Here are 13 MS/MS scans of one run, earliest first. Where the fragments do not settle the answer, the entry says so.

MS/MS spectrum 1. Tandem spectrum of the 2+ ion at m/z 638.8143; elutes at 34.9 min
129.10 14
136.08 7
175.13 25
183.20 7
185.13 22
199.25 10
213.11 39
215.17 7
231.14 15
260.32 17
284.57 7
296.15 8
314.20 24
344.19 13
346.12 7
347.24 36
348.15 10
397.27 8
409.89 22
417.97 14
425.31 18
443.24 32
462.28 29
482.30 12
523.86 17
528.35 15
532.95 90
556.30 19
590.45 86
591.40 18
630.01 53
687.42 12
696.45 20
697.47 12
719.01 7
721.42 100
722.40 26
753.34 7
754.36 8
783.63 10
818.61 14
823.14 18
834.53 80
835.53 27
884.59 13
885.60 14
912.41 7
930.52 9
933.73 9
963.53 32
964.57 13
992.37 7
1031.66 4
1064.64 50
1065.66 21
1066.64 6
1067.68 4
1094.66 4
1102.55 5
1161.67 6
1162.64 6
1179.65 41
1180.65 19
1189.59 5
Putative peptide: PDTELMKDTAR
Match probability: 0.99
Explained peaks:
129.10 14 ?
136.08 7 ?
175.13 25 y1
183.20 7 ?
185.13 22 a2
199.25 10 ?
213.11 39 b2
215.17 7 ?
231.14 15 ?
260.32 17 ?
284.57 7 ?
296.15 8 b3-H2O
314.20 24 b3
344.19 13 ?
346.12 7 ?
347.24 36 y3
348.15 10 ?
397.27 8 ?
409.89 22 ?
417.97 14 y7++
425.31 18 b4-H2O
443.24 32 b4
462.28 29 y4
482.30 12 y8++
523.86 17 y9-H2O++
528.35 15 a5
532.95 90 y9++
556.30 19 b5
590.45 86 y5
591.40 18 y5 iso1
630.01 53 precursor-H2O++
687.42 12 b6
696.45 20 ?
697.47 12 ?
719.01 7 ?
721.42 100 y6
722.40 26 y6 iso1
753.34 7 ?
754.36 8 ?
783.63 10 ?
818.61 14 ?
823.14 18 ?
834.53 80 y7
835.53 27 y7 iso1
884.59 13 ?
885.60 14 ?
912.41 7 b8-H2O
930.52 9 b8
933.73 9 ?
963.53 32 y8
964.57 13 y8 iso1
992.37 7 ?
1031.66 4 b9
1064.64 50 y9
1065.66 21 y9 iso1
1066.64 6 ?
1067.68 4 ?
1094.66 4 ?
1102.55 5 b10
1161.67 6 y10-H2O
1162.64 6 ?
1179.65 41 y10
1180.65 19 y10 iso1
1189.59 5 ?

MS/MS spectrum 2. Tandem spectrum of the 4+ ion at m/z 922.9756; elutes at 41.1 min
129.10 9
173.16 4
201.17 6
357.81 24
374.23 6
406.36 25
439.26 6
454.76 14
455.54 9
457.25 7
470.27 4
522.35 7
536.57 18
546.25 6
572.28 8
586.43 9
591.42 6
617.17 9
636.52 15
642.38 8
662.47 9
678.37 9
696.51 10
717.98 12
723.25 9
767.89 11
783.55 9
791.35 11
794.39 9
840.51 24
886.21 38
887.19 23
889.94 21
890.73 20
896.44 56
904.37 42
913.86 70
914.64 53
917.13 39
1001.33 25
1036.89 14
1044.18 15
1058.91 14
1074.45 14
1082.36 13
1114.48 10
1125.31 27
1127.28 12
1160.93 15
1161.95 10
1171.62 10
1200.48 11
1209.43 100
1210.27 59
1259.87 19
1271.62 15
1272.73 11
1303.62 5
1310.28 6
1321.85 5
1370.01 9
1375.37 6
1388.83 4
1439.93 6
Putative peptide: M[Oxidation]SREPPPPYVTPATFETPEVHAGTGVVGNKPRPR selected as M+1
Match probability: 0.90
Explained peaks:
129.10 9 ?
173.16 4 ?
201.17 6 ?
357.81 24 b6++
374.23 6 b3-NH3
406.36 25 b7++
439.26 6 ?
454.76 14 b8++
455.54 9 ?
457.25 7 ?
470.27 4 ?
522.35 7 ?
536.57 18 b9++
546.25 6 ?
572.28 8 ?
586.43 9 ?
591.42 6 ?
617.17 9 b5
636.52 15 b11++ or y5-NH3
642.38 8 ?
662.47 9 ?
678.37 9 ?
696.51 10 ?
717.98 12 ?
723.25 9 ?
767.89 11 ?
783.55 9 ?
791.35 11 ?
794.39 9 b7-NH3 or b21+++
840.51 24 y24+++
886.21 38 y17++
887.19 23 ?
889.94 21 ?
890.73 20 ?
896.44 56 ?
904.37 42 ?
913.86 70 ?
914.64 53 ?
917.13 39 ?
1001.33 25 y19++
1036.89 14 ?
1044.18 15 ?
1058.91 14 ?
1074.45 14 y20++
1082.36 13 ?
1114.48 10 ?
1125.31 27 y21++
1127.28 12 ?
1160.93 15 y22++
1161.95 10 ?
1171.62 10 ?
1200.48 11 ?
1209.43 100 y23++
1210.27 59 ?
1259.87 19 y24++
1271.62 15 b11
1272.73 11 b11 iso1
1303.62 5 ?
1310.28 6 ?
1321.85 5 ?
1370.01 9 ?
1375.37 6 ?
1388.83 4 ?
1439.93 6 ?

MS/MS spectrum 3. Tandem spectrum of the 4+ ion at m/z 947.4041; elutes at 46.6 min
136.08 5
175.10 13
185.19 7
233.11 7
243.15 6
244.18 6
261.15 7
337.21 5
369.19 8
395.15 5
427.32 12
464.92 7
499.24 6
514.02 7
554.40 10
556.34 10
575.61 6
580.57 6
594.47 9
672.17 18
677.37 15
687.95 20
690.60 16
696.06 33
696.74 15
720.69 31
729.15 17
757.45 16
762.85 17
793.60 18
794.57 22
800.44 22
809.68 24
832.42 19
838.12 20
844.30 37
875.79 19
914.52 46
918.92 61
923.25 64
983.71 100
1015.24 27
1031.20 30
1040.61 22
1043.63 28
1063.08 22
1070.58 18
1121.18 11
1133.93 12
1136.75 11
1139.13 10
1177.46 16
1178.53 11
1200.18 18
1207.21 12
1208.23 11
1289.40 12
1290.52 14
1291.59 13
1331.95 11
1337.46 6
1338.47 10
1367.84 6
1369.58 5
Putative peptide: TDEDRTVMDGGLES[Phospho]DGPNMTENGLEDESRPQRR
Match probability: 0.70
Alternative assignments: TDEDRTVMDGGLESDGPNMT[Phospho]ENGLEDESRPQRR 0.10
Same sequence; the site is what is uncertain.
Explained peaks, assuming the first:
136.08 5 ?
175.10 13 y1
185.19 7 ?
233.11 7 ?
243.15 6 ?
244.18 6 ?
261.15 7 ?
337.21 5 ?
369.19 8 ?
395.15 5 ?
427.32 12 ?
464.92 7 y7++
499.24 6 ?
514.02 7 ?
554.40 10 ?
556.34 10 y4
575.61 6 ?
580.57 6 ?
594.47 9 ?
672.17 18 y11++
677.37 15 y17+++
687.95 20 ?
690.60 16 ?
696.06 33 y18+++
696.74 15 ?
720.69 31 ?
729.15 17 y12++
757.45 16 ?
762.85 17 ?
793.60 18 y13++ or b14++
794.57 22 ?
800.44 22 b7-NH3 or y21-H3PO4+++
809.68 24 ?
832.42 19 ?
838.12 20 ?
844.30 37 y14++
875.79 19 ?
914.52 46 y25-H3PO4+++
918.92 61 ?
923.25 64 precursor-H3PO4++++
983.71 100 ?
1015.24 27 y17++
1031.20 30 ?
1040.61 22 ?
1043.63 28 y8 or y18++
1063.08 22 ?
1070.58 18 ?
1121.18 11 ?
1133.93 12 ?
1136.75 11 ?
1139.13 10 ?
1177.46 16 b11
1178.53 11 b11 iso1
1200.18 18 y21-H3PO4++
1207.21 12 ?
1208.23 11 ?
1289.40 12 ?
1290.52 14 b12
1291.59 13 b12 iso1
1331.95 11 ?
1337.46 6 ?
1338.47 10 ?
1367.84 6 ?
1369.58 5 ?

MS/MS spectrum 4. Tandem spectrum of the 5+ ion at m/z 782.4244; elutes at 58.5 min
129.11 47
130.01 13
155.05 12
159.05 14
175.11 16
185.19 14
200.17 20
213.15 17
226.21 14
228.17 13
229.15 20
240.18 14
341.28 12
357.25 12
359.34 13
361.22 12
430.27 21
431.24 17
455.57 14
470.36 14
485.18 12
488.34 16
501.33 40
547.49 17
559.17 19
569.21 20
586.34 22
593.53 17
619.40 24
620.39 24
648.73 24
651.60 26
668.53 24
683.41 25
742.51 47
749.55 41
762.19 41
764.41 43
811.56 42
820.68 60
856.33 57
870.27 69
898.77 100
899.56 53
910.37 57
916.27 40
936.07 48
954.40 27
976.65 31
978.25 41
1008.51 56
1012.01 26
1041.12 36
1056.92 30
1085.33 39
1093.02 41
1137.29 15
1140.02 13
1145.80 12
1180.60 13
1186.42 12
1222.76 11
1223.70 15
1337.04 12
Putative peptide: LGPRPVPPPRPESTGTVGPGQAQQRLEQTSSSLAAALR selected as M+1
Match probability: 0.65
Alternative assignments: LGPRPVPPPRPESTGTVGPGQAQQRLEQ[Deamidated]TSSSLAAALR 0.05; LGPRPVPPPRPESTGTVGPGQAQ[Deamidated]QRLEQTSSSLAAALR 0.05; LGPRPVPPPRPESTGTVGPGQAQQ[Deamidated]RLEQTSSSLAAALR 0.05
Deamidation and a 13C precursor both add about 1 Da.
Explained peaks, assuming the first:
129.11 47 ?
130.01 13 ?
155.05 12 ?
159.05 14 ?
175.11 16 y1
185.19 14 ?
200.17 20 ?
213.15 17 ?
226.21 14 ?
228.17 13 ?
229.15 20 ?
240.18 14 a3
341.28 12 y3-H2O
357.25 12 ?
359.34 13 y3
361.22 12 ?
430.27 21 y4
431.24 17 ?
455.57 14 ?
470.36 14 ?
485.18 12 ?
488.34 16 ?
501.33 40 y5
547.49 17 ?
559.17 19 ?
569.21 20 ?
586.34 22 ?
593.53 17 ?
619.40 24 ?
620.39 24 b6
648.73 24 ?
651.60 26 ?
668.53 24 ?
683.41 25 y7-H2O
742.51 47 ?
749.55 41 ?
762.19 41 ?
764.41 43 ?
811.56 42 ?
820.68 60 b16++
856.33 57 ?
870.27 69 b17++
898.77 100 b18++
899.56 53 ?
910.37 57 ?
916.27 40 ?
936.07 48 ?
954.40 27 ?
976.65 31 y10
978.25 41 b28+++
1008.51 56 y19++
1012.01 26 ?
1041.12 36 ?
1056.92 30 y20++
1085.33 39 y21++
1093.02 41 ?
1137.29 15 ?
1140.02 13 ?
1145.80 12 ?
1180.60 13 ?
1186.42 12 ?
1222.76 11 ?
1223.70 15 ?
1337.04 12 ?

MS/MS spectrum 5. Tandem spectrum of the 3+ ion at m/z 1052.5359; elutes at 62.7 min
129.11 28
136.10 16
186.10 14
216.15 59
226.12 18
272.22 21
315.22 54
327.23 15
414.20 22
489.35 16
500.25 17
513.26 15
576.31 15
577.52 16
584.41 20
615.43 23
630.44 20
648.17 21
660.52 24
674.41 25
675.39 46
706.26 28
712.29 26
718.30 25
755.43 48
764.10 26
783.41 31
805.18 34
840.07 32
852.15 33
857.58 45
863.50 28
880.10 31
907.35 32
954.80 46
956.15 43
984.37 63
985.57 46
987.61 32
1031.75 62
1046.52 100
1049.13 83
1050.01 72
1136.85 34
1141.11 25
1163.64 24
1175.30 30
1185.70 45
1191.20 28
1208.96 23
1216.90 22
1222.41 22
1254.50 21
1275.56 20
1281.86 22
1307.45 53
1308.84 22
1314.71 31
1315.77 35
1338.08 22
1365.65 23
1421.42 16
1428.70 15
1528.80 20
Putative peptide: KADVSEQVSN[Deamidated]GPVESVTLENSPLVWKEGR
Match probability: 0.75
Alternative assignments: KADVSEQVSNGPVESVTLENSPLVWKEGR selected as M+1 0.05
Deamidation and a 13C precursor both add about 1 Da.
Explained peaks, assuming the first:
129.11 28 ?
136.10 16 ?
186.10 14 ?
216.15 59 ?
226.12 18 ?
272.22 21 ?
315.22 54 b3
327.23 15 ?
414.20 22 b4
489.35 16 y4
500.25 17 ?
513.26 15 ?
576.31 15 ?
577.52 16 ?
584.41 20 ?
615.43 23 y16+++
630.44 20 b6
648.17 21 ?
660.52 24 ?
674.41 25 ?
675.39 46 y5
706.26 28 ?
712.29 26 b14-H2O++
718.30 25 ?
755.43 48 ?
764.10 26 ?
783.41 31 ?
805.18 34 ?
840.07 32 ?
852.15 33 ?
857.58 45 b8
863.50 28 ?
880.10 31 ?
907.35 32 ?
954.80 46 ?
956.15 43 ?
984.37 63 ?
985.57 46 ?
987.61 32 ?
1031.75 62 ?
1046.52 100 precursor-H2O+++
1049.13 83 y19++
1050.01 72 ?
1136.85 34 ?
1141.11 25 y21-H2O++
1163.64 24 ?
1175.30 30 ?
1185.70 45 y10
1191.20 28 ?
1208.96 23 ?
1216.90 22 ?
1222.41 22 ?
1254.50 21 ?
1275.56 20 ?
1281.86 22 ?
1307.45 53 ?
1308.84 22 ?
1314.71 31 y11
1315.77 35 ?
1338.08 22 ?
1365.65 23 ?
1421.42 16 y26++
1428.70 15 ?
1528.80 20 b15 or y13

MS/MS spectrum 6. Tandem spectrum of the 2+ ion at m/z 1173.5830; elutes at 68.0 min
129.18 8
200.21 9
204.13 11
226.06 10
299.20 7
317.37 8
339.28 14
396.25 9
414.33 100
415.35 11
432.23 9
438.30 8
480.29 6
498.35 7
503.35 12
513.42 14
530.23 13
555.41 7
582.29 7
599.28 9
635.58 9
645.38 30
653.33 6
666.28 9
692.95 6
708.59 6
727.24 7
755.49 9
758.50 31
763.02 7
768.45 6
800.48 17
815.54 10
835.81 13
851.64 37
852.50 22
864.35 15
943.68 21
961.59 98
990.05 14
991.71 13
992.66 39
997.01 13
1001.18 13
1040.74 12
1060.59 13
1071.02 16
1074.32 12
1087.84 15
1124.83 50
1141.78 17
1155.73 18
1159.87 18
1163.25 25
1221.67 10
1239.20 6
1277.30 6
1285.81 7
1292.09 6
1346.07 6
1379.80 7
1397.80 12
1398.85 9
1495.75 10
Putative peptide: unknown

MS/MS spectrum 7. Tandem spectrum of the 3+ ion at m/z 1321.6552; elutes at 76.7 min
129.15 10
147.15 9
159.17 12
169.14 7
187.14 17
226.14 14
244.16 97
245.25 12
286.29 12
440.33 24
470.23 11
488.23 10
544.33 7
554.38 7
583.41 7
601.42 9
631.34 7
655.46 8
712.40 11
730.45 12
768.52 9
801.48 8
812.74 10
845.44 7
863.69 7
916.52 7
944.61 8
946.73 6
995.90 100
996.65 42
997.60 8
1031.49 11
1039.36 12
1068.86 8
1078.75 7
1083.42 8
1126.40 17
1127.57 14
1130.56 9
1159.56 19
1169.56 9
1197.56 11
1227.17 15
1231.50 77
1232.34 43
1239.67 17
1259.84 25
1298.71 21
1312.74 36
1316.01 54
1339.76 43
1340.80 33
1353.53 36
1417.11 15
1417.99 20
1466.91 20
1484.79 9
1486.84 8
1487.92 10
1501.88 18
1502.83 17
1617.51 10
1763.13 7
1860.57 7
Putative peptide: no reliable match

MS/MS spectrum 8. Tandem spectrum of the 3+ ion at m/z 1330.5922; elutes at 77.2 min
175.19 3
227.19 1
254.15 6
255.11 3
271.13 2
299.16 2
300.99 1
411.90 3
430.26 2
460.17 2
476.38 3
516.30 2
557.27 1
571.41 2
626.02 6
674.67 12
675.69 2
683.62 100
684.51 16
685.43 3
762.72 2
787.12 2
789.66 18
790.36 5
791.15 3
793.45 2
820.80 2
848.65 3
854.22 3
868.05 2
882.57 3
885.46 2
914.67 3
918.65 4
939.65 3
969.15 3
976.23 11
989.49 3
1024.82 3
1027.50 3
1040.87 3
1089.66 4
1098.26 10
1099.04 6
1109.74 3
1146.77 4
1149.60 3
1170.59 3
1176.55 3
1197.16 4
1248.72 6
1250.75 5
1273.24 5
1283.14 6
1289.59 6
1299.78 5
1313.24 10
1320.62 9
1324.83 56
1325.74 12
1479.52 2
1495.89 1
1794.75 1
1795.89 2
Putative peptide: RPWRPEEAVEDPDEEDEDNTSEAENGFSLEEVLR selected as M+1
Match probability: 0.95
Explained peaks:
175.19 3 y1
227.19 1 ?
254.15 6 b2
255.11 3 ?
271.13 2 ?
299.16 2 ?
300.99 1 ?
411.90 3 b6++
430.26 2 ?
460.17 2 ?
476.38 3 b7++
516.30 2 y4
557.27 1 ?
571.41 2 ?
626.02 6 b10++
674.67 12 ?
675.69 2 ?
683.62 100 b11++
684.51 16 ?
685.43 3 ?
762.72 2 ?
787.12 2 ?
789.66 18 b13++
790.36 5 y14++
791.15 3 ?
793.45 2 ?
820.80 2 ?
848.65 3 ?
854.22 3 ?
868.05 2 ?
882.57 3 ?
885.46 2 ?
914.67 3 ?
918.65 4 b15++
939.65 3 ?
969.15 3 ?
976.23 11 b16++
989.49 3 ?
1024.82 3 ?
1027.50 3 ?
1040.87 3 ?
1089.66 4 ?
1098.26 10 b18++
1099.04 6 ?
1109.74 3 ?
1146.77 4 ?
1149.60 3 ?
1170.59 3 ?
1176.55 3 ?
1197.16 4 ?
1248.72 6 ?
1250.75 5 b10
1273.24 5 ?
1283.14 6 ?
1289.59 6 ?
1299.78 5 ?
1313.24 10 ?
1320.62 9 ?
1324.83 56 ?
1325.74 12 ?
1479.52 2 ?
1495.89 1 ?
1794.75 1 y16
1795.89 2 ?

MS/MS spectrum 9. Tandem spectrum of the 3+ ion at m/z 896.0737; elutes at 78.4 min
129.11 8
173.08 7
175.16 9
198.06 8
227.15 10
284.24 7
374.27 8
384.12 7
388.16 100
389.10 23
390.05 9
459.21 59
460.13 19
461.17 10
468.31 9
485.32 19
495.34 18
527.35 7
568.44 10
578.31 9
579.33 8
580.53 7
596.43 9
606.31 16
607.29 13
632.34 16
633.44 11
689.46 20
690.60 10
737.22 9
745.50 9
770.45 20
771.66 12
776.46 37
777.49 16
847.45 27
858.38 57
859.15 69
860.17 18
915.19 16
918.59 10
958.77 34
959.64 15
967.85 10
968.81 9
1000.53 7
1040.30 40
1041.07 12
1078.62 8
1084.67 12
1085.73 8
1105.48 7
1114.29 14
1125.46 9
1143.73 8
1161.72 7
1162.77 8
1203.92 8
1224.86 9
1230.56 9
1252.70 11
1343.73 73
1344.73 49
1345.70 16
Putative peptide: unidentified

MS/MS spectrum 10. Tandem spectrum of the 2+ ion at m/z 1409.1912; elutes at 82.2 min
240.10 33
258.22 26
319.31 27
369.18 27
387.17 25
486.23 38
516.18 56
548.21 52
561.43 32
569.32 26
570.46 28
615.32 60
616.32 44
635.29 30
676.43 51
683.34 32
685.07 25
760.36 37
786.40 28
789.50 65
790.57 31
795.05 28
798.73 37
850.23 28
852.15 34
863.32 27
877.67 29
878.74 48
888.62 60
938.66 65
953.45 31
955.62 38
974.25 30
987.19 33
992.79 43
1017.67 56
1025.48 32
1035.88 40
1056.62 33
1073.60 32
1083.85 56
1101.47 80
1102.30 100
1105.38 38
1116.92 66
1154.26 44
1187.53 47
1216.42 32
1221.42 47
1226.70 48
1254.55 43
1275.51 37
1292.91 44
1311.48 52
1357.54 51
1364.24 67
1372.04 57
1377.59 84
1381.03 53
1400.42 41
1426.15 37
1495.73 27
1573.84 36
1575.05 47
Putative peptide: VEEQEPELTSTPNFVVEVIKNDDGK selected as M+1
Match probability: 0.30
Alternative assignments: VEEQ[Deamidated]EPELTSTPNFVVEVIKNDDGK 0.20; VEEQEPELTSTPN[Deamidated]FVVEVIKNDDGK 0.10
Explained peaks, assuming the first:
240.10 33 ?
258.22 26 ?
319.31 27 y3
369.18 27 ?
387.17 25 ?
486.23 38 b4
516.18 56 ?
548.21 52 y5
561.43 32 ?
569.32 26 ?
570.46 28 ?
615.32 60 b5
616.32 44 ?
635.29 30 ?
676.43 51 y6
683.34 32 ?
685.07 25 ?
760.36 37 ?
786.40 28 ?
789.50 65 y7
790.57 31 y7 iso1
795.05 28 ?
798.73 37 ?
850.23 28 ?
852.15 34 ?
863.32 27 ?
877.67 29 ?
878.74 48 ?
888.62 60 y8
938.66 65 ?
953.45 31 ?
955.62 38 ?
974.25 30 ?
987.19 33 ?
992.79 43 ?
1017.67 56 y9
1025.48 32 ?
1035.88 40 ?
1056.62 33 ?
1073.60 32 ?
1083.85 56 ?
1101.47 80 ?
1102.30 100 ?
1105.38 38 ?
1116.92 66 ?
1154.26 44 ?
1187.53 47 ?
1216.42 32 ?
1221.42 47 ?
1226.70 48 ?
1254.55 43 ?
1275.51 37 ?
1292.91 44 ?
1311.48 52 ?
1357.54 51 ?
1364.24 67 ?
1372.04 57 ?
1377.59 84 ?
1381.03 53 ?
1400.42 41 ?
1426.15 37 ?
1495.73 27 ?
1573.84 36 y14
1575.05 47 ?

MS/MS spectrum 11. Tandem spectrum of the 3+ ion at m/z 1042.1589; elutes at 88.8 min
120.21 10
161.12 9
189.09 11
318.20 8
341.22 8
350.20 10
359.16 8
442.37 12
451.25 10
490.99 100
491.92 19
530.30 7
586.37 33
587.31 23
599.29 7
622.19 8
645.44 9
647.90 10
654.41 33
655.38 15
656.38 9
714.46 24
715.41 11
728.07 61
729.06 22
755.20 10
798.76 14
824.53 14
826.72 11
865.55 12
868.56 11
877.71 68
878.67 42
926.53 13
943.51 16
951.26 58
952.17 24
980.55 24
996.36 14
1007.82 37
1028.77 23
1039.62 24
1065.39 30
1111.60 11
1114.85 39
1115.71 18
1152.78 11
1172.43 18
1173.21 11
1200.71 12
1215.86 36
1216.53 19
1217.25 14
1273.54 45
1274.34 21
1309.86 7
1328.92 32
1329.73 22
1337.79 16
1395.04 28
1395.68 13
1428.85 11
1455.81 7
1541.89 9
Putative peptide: TSFDQDSDVDIFPSDFPTEPPSLPRTGR selected as M+1
Match probability: 0.95
Explained peaks:
120.21 10 immonium F
161.12 9 a2
189.09 11 b2
318.20 8 b3-H2O
341.22 8 y6-H2O++
350.20 10 y6++
359.16 8 ?
442.37 12 y8++
451.25 10 b4
490.99 100 y9++
491.92 19 ?
530.30 7 ?
586.37 33 y5
587.31 23 ?
599.29 7 ?
622.19 8 ?
645.44 9 ?
647.90 10 ?
654.41 33 y12++
655.38 15 ?
656.38 9 ?
714.46 24 ?
715.41 11 ?
728.07 61 y13++
729.06 22 ?
755.20 10 ?
798.76 14 ?
824.53 14 ?
826.72 11 ?
865.55 12 y8-H2O
868.56 11 ?
877.71 68 y16++
878.67 42 ?
926.53 13 ?
943.51 16 ?
951.26 58 y17++
952.17 24 ?
980.55 24 y9
996.36 14 ?
1007.82 37 y18++ or b18++
1028.77 23 ?
1039.62 24 ?
1065.39 30 y19++
1111.60 11 ?
1114.85 39 y20++
1115.71 18 ?
1152.78 11 ?
1172.43 18 y21++
1173.21 11 ?
1200.71 12 ?
1215.86 36 y22++
1216.53 19 ?
1217.25 14 ?
1273.54 45 y23++
1274.34 21 ?
1309.86 7 ?
1328.92 32 ?
1329.73 22 ?
1337.79 16 ?
1395.04 28 y25++
1395.68 13 ?
1428.85 11 ?
1455.81 7 ?
1541.89 9 ?

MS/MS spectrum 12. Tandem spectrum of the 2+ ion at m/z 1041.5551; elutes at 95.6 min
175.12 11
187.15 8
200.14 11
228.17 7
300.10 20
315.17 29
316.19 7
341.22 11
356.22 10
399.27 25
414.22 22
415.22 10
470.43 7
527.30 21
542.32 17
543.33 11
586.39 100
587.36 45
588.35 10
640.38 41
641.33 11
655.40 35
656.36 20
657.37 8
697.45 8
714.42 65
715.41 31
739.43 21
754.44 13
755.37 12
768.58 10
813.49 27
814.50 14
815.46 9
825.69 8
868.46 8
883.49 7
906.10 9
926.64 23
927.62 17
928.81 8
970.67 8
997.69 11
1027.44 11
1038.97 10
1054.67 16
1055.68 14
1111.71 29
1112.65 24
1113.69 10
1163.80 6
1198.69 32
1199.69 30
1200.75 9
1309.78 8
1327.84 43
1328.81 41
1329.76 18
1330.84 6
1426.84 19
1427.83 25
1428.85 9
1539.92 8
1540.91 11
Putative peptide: QAWVSQGGGAKAGDLQVRPR selected as M+1
Match probability: 0.45
Alternative assignments: IMPLELKTGKESNSIEHR 0.20
The evidence is split between these peptides.
Explained peaks, assuming the first:
175.12 11 y1
187.15 8 ?
200.14 11 b2
228.17 7 ?
300.10 20 ?
315.17 29 ?
316.19 7 ?
341.22 11 ?
356.22 10 ?
399.27 25 ?
414.22 22 ?
415.22 10 ?
470.43 7 ?
527.30 21 y4
542.32 17 ?
543.33 11 ?
586.39 100 ?
587.36 45 ?
588.35 10 ?
640.38 41 ?
641.33 11 ?
655.40 35 y5
656.36 20 ?
657.37 8 ?
697.45 8 ?
714.42 65 ?
715.41 31 ?
739.43 21 b7-H2O
754.44 13 ?
755.37 12 ?
768.58 10 y6
813.49 27 ?
814.50 14 ?
815.46 9 ?
825.69 8 ?
868.46 8 ?
883.49 7 y7
906.10 9 ?
926.64 23 ?
927.62 17 ?
928.81 8 ?
970.67 8 ?
997.69 11 ?
1027.44 11 ?
1038.97 10 ?
1054.67 16 ?
1055.68 14 ?
1111.71 29 ?
1112.65 24 ?
1113.69 10 ?
1163.80 6 ?
1198.69 32 b13
1199.69 30 b13 iso1
1200.75 9 ?
1309.78 8 ?
1327.84 43 ?
1328.81 41 ?
1329.76 18 ?
1330.84 6 ?
1426.84 19 b15
1427.83 25 ?
1428.85 9 ?
1539.92 8 ?
1540.91 11 ?

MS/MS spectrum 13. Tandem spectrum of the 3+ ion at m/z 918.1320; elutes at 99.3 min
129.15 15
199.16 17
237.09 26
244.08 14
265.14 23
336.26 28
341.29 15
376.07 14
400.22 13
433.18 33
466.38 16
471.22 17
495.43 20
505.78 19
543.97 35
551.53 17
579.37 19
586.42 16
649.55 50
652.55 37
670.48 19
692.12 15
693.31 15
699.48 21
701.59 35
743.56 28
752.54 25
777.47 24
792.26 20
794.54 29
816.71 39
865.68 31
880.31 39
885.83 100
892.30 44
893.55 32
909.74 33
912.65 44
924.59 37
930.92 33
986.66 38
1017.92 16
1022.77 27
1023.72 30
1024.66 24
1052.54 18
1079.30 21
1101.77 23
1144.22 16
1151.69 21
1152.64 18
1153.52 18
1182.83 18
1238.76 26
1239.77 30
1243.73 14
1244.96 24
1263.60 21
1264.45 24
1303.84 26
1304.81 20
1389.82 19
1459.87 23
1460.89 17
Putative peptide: no reliable match

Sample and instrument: Sample source (organism): Homo sapiens. The study asks which proteins associate with the CTP synthetase CTPS1. GFP-tagged CTPS1 or GFP alone was stably expressed in CTPS1-knockout HEK293T cells and pulled down with anti-GFP beads for interactor identification by LC-MS/MS, with four independent samples per bait. Sample conditions: strain: HEK293T; material: cells; extract: GFP-Trap immunoprecipitate, on-bead tryptic digest. Proteins were digested with trypsin. Acquired on Orbitrap Fusion with HCD. Low-resolution MS/MS; allow 0.5 m/z on fragment masses.